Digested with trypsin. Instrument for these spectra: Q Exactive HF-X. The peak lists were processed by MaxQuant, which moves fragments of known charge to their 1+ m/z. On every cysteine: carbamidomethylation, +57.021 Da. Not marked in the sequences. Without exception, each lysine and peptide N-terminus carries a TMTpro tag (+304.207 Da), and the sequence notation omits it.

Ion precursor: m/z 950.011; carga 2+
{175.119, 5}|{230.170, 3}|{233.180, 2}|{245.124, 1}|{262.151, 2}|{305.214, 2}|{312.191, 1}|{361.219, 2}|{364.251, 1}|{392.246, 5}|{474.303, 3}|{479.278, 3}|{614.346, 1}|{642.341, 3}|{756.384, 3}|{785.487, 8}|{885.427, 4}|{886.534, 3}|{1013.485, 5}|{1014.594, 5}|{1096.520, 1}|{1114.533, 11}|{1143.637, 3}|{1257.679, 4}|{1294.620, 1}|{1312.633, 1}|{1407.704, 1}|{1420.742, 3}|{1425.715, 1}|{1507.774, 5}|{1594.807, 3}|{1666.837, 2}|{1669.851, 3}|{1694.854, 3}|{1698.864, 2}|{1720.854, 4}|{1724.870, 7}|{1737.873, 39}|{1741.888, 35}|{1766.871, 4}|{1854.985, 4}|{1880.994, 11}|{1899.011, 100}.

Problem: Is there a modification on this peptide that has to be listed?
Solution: None to report.

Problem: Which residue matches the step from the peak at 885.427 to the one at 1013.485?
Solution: The gap comes to 128.058. The residue that fits is glutamine (Q), residue mass 128.059.

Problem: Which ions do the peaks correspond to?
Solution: y1 175.119 | y2 262.151 | y3 361.219 | y4 474.303 | y7 785.487 | y8 886.534 | y9 1014.594 | y10 1143.637 | y11 1257.679 | y12 1420.742 | y13 1507.774 | b1 392.246 | b2 479.278 | b3 642.341 | b4 756.384 | b5 885.427 | b6 1013.485 | b7 1114.533 | b9 1312.633 | b10 1425.715 | y2-NH3 245.124 | b7-H2O 1096.520 | b9-H2O 1294.620 | b10-H2O 1407.704 | a1 364.251 | a3 614.346 | parent 1899.011 | int PTI 312.191 | cleaved tag 305.214

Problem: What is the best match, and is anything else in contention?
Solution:
* SSYNEQTPTIIVSR (prob. 99%)

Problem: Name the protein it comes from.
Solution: inositol-phosphate phosphatase (IMPAD1, A0A9F2WI39), residues 144 to 157.

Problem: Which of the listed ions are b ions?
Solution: b1, b2, b3, b4, b5, b6, b7, b9 and b10.

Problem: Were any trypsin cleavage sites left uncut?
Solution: It has none.